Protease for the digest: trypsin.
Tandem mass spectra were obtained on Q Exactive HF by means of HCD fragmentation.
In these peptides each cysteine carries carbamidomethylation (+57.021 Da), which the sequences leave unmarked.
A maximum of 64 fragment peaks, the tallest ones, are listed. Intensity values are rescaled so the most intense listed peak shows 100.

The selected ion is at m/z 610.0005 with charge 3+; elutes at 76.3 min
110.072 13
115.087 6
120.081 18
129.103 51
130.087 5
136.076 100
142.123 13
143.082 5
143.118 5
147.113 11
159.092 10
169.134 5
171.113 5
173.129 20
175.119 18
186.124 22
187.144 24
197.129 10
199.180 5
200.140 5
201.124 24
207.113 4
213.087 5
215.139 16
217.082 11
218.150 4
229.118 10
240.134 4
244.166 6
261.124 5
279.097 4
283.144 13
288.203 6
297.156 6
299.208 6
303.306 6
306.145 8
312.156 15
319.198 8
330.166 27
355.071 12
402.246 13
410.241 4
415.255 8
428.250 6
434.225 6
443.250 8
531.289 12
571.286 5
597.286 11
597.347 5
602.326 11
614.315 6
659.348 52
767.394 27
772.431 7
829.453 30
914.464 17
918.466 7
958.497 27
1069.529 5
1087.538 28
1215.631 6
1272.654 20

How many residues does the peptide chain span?
17 residues long.

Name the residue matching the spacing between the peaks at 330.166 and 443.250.
The gap amounts to 113.084; the matching residue is leucine or isoleucine (L/I) at residue mass 113.084.

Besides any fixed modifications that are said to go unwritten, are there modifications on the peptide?
No, none.

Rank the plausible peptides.
ITDIIGKEEGLGAENLR
Reliability: 0.99

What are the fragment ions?
175.119 → y1
288.203 → y2
402.246 → y3
531.289 → y4
602.326 → y5
659.348 → y6
772.431 → y7
829.453 → y8
958.497 → y9
1087.538 → y10
1215.631 → y11
1272.654 → y12
215.139 → b2
330.166 → b3
443.250 → b4
1069.529 → y10-H2O
197.129 → b2-H2O
312.156 → b3-H2O
187.144 → a2
415.255 → a4
299.208 → int IGK
428.250 → int IGKE
Probable second peptide in the scan: AAYFGIYDTAK [z=2] - b2 143.082, y1 147.113, y2 218.150, b3 306.145, y3 319.198, y4 434.225, y5 597.286, y7 767.394, y8 914.464